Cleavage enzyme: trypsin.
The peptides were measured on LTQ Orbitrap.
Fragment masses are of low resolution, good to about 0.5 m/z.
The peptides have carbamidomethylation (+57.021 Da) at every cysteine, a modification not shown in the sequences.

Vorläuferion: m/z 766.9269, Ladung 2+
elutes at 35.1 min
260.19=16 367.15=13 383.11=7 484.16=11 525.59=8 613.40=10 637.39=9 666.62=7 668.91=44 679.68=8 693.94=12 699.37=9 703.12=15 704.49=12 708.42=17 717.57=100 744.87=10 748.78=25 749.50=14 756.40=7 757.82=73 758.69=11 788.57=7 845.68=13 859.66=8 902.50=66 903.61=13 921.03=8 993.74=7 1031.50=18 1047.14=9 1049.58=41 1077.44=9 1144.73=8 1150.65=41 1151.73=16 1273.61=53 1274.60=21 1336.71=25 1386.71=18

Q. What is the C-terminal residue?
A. K = lysine.

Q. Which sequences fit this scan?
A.
* VPWTFGGGTKLEIK: almost certain

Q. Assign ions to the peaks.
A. y(2)+ (260.19), b(3)+ (383.11), b(4)+ (484.16), y(10)++ (525.59), y(5)-NH3+ or b(5)-H2O+ (613.40), b(12)++ (637.39), y(12)++ (668.91), b(13)++ (693.94), y(13)-H2O++ (708.42), y(13)++ (717.57), parent-H2O++ (757.82), y(7)+ (788.57), y(8)+ (845.68), y(9)+ (902.50), y(9)+ isotope (903.61), b(10)+ (1031.50), y(10)+ (1049.58), b(11)+ (1144.73), y(11)+ (1150.65), y(11)+ isotope (1151.73), b(12)+ (1273.61), b(12)+ isotope (1274.60), y(12)+ (1336.71), b(13)+ (1386.71)

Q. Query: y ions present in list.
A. y2, y7, y8, y9, y10, y11, y12 and y13.

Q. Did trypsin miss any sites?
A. The sequence shows 1: after K10.

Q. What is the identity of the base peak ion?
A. It is y(13)++ at m/z 717.57: the last 13 residues (PWTFGGGTKLEIK), charge 2+.

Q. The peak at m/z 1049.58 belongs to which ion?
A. Ion y(10)+ is the peak at m/z 1049.58: the last 10 residues (FGGGTKLEIK), charge 1+.